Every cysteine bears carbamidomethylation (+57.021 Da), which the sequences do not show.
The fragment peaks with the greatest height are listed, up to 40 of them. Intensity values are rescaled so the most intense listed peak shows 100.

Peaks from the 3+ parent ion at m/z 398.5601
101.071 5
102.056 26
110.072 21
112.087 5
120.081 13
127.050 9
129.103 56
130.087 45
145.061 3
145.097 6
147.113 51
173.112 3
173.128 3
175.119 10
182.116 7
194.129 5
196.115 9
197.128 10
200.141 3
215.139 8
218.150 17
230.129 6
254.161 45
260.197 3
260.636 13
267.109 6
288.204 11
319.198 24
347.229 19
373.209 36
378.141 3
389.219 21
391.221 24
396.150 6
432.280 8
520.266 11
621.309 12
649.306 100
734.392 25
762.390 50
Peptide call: RPHEEIITAK
Chance of being right: 0.99
Mods: none
Formula: C52H88N16O16
Monoisotopic mass: 1192.6564 Da
Bonds covered: 8 of 9
Measured neutral mass: 1192.658 Da
Residues the ladder does not order: R1-P2
Explained peaks: 649.306 -> b5 | 129.103 -> y1-H2O | 147.113 -> y1 | 762.390 -> b6 | 130.087 -> y1-NH3 | 254.161 -> b2 | 373.209 -> b3-H2O | 102.056 -> imm E | 734.392 -> a6 | 319.198 -> y3 | 391.221 -> b3 | 110.072 -> imm H | 218.150 -> y2 | 260.636 -> b4++ | 621.309 -> a5 | 520.266 -> b4 | 197.128 -> internal-IT-H2O | 196.115 -> b3++ | 432.280 -> y4 | 215.139 -> internal-IT | 267.109 -> internal-HE | 396.150 -> internal-HEE | 112.087 -> imm R-NH3 | 378.141 -> internal-HEE-H2O | 200.141 -> y2-H2O

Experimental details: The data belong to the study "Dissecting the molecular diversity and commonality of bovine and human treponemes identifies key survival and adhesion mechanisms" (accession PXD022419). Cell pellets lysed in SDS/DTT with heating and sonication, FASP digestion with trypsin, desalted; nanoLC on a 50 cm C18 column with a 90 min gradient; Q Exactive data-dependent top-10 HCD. Conditions of this sample: organism: Treponema pedis; material: cell pellet. Digestion protease: trypsin. Measurements were performed with Q Exactive as the instrument.